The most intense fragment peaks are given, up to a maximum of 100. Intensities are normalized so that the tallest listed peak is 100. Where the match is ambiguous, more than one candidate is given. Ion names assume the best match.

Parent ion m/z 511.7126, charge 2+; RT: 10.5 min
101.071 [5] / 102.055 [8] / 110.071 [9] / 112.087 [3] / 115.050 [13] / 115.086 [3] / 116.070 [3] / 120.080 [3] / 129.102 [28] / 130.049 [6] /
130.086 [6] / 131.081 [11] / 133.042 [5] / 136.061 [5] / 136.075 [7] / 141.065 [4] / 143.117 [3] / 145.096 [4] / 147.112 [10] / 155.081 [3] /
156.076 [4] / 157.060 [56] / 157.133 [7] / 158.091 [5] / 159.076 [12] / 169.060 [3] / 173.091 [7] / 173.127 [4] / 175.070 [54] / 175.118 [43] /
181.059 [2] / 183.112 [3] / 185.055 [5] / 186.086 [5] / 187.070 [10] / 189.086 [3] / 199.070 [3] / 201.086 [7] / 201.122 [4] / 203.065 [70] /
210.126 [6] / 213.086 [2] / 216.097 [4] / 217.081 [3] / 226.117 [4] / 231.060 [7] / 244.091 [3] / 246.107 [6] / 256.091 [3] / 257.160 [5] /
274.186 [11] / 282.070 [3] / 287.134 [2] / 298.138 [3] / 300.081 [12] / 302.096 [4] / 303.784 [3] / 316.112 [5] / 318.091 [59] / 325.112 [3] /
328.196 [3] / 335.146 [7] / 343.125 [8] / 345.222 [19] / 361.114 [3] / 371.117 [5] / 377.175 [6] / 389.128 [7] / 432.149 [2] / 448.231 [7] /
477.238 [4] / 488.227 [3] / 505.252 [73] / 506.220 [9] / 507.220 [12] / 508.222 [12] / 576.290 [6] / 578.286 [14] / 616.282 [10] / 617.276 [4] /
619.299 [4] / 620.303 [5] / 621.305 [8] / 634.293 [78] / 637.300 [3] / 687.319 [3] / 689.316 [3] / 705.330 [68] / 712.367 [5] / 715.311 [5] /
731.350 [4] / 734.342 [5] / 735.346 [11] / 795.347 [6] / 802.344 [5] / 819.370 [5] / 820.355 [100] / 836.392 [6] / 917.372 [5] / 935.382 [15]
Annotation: y1+ +R = 175.118, y2+ +V = 274.186, y3+ +A = 345.222, y4+ +C(+57.02) = 505.252, y5+ +E = 634.293, y6+ +A = 705.330, y7+ +D = 820.355, y8+ +D = 935.382, b2+ +SD = 203.065, b3+ +D = 318.091, b4+ +A = 389.128, y1-NH3+ = 158.091, y2-NH3+ = 257.160, y3-NH3+ = 328.196, y4-NH3+ = 488.227, y5-H2O+ = 616.282, y6-H2O+ = 687.319, y7-H2O+ = 802.344, y8-H2O+ = 917.372, b2-H2O+ = 185.055, b3-H2O+ = 300.081, b4-H2O+ = 371.117, a2+ = 175.070, internal DA-CO = 159.076, internal AE-CO = 173.091, internal DA = 187.070, internal AE = 201.086, internal DD = 231.060, internal DDA = 302.096, internal DAE = 316.112, internal AEC(+57.02) = 361.114, internal AEC(+57.02)A = 432.149, Imm-E = 102.055, Imm-R-NH3 = 112.087, Imm-C(cam) = 133.042
Candidate sequences:
1. SDDAEC(+57.02)AVR (near certain)
Formula: C38H63N13O18S
Calculated monoisotopic mass: 1021.4135 Da
Explained intensity: 63%
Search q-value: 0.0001
Neutral mass: 1021.411 Da
Order not fixed by the main ion series: none

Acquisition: The sample is from Actinia fragacea. The sample: extract: SDT buffer protein extract, trypsin digest. The sample was digested using trypsin. Instrument = Q Exactive HF; fragmentation = HCD.